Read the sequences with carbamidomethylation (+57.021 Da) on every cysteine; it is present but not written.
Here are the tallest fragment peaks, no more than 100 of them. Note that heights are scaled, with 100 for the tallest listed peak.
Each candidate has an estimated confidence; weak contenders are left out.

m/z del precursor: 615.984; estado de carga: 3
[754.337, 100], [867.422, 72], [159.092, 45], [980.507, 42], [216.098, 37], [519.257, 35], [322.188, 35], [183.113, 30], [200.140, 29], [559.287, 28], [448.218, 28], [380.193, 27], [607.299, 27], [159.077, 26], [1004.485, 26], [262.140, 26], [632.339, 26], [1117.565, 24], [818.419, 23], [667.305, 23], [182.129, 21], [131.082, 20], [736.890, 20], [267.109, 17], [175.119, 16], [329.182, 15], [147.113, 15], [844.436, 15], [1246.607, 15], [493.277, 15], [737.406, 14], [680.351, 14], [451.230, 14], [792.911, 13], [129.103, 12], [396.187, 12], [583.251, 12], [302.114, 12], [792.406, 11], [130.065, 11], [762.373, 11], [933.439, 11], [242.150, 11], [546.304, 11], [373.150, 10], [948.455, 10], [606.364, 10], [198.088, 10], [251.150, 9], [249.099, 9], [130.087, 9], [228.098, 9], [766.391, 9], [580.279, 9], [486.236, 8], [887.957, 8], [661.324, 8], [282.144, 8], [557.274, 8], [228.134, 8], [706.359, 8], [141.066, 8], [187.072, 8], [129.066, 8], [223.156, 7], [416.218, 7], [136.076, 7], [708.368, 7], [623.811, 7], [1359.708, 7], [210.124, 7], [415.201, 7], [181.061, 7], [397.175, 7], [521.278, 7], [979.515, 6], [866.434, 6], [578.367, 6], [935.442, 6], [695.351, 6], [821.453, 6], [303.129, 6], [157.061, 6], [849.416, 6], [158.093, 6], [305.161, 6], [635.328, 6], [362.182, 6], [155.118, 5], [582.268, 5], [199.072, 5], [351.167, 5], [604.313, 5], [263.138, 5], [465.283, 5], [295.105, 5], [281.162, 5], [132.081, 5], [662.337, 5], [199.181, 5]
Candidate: ASSQLLEHLISSEEFR (99%)
Chemical formula: C80H128N22O28 | Calculated monoisotopic mass: 1844.9268 Da | Matched intensity: 44% | Backbone bonds with an ion: 14 of 15 | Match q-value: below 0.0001
Peak labels:
- y1 +R, 175.12
- y2 +F, 322.19
- y3 +E, 451.23
- y4 +E, 580.28
- y5 +S, 667.31
- y6 +S, 754.34
- y7 +I, 867.42
- y8 +L, 980.51
- y9 +H, 1117.57
- y9++, 559.29
- y10 +E, 1246.61
- y10++, 623.81
- y11++ +L, 680.35
- y12++ +L, 736.89
- y14++ +SQ, 844.44
- y15++ +S, 887.96
- b2 +AS, 159.08
- b8, 866.43
- b9 +L, 979.52
- y1-NH3, 158.09
- y2-NH3, 305.16
- y13-NH3++, 792.41
- b2-H2O, 141.07
- b3-H2O, 228.10
- b8-NH3, 849.42
- a2, 131.08
- internal SSQ, 303.13
- internal SQL, 329.18
- internal LEH-H2O, 362.18
- internal LEH, 380.19
- internal SSQL, 416.22
- internal LLEH, 493.28
- y13-NH3++ iso1, 792.91

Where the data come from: The digestion used trypsin. Fragmentation = HCD.